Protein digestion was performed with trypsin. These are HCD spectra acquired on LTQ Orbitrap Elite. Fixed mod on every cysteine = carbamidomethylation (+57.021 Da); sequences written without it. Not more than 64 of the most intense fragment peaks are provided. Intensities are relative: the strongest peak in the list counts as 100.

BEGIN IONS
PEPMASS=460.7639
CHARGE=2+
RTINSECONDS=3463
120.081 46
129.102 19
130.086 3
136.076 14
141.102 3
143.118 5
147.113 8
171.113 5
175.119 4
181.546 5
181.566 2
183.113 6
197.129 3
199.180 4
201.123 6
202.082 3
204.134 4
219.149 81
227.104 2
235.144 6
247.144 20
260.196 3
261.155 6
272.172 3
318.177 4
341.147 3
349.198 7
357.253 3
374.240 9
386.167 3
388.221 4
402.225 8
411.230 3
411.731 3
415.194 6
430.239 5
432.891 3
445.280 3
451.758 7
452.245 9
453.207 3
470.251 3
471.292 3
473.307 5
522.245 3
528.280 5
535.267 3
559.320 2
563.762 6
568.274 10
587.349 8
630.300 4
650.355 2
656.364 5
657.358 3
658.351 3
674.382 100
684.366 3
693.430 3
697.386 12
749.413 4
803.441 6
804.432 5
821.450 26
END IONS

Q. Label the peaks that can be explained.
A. y1 +K 147.113 | y2 +L 260.196 | y3 +N 374.240 | y4 +V 473.307 | y5 +N 587.349 | y6 +S 674.382 | y7 +F 821.450 | y7²⁺ 411.230 | b2 +VF 247.144 | y1-H2O 129.102 | y1-NH3 130.086 | y6-NH3 657.358 | y7-H2O 803.441 | y7-NH3 804.432 | y7-H2O²⁺ 402.225 | a2 219.149 | p-H2O²⁺ 451.758 | p-NH3²⁺ 452.245 | int. SN 202.082 | int. SNVN 415.194 | immonium F 120.081

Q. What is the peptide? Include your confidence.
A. VFSNVNLK
Estimated confidence: 99%

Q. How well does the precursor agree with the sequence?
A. Since the calculated m/z is 460.7636, the error works out to +0.6 ppm.

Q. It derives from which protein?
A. DNA damage-binding protein 1 (Ddb1, Q3U1J4), residues 667 to 674.